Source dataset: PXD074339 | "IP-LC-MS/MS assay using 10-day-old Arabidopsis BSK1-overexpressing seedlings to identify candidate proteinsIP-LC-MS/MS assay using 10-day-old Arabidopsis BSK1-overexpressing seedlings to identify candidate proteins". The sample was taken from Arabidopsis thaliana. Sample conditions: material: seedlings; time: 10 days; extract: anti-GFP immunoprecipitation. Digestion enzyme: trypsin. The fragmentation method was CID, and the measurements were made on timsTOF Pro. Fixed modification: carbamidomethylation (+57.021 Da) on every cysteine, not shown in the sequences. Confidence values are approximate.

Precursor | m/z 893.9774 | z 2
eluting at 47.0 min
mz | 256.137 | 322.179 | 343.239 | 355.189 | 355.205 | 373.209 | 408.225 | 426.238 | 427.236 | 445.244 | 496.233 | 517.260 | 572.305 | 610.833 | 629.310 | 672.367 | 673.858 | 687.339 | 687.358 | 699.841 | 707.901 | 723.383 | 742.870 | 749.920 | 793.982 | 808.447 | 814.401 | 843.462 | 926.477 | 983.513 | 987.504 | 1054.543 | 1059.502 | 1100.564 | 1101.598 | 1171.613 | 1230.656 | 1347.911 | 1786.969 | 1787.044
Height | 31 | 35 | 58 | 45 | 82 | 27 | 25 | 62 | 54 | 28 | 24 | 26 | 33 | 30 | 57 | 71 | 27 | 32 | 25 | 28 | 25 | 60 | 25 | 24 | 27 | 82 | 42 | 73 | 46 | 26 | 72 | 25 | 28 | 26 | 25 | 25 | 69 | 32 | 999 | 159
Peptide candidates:
* TATVAINCLDKWAVPK, probable, 90%
Monoisotopic mass: 1785.9447 Da; Mass error: -2.5 ppm; Bonds covered: 6 of 15; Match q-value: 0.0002; Neutral mass: 1785.940 Da
Peak annotations: y3 +VPK at 343.239; y7 at 843.462; y11(2+) at 672.367; b4 at 373.209; b10 at 1059.502; b12(2+) +KW at 687.339; b4-H2O at 355.189; b5-H2O at 426.238; b9-H2O at 926.477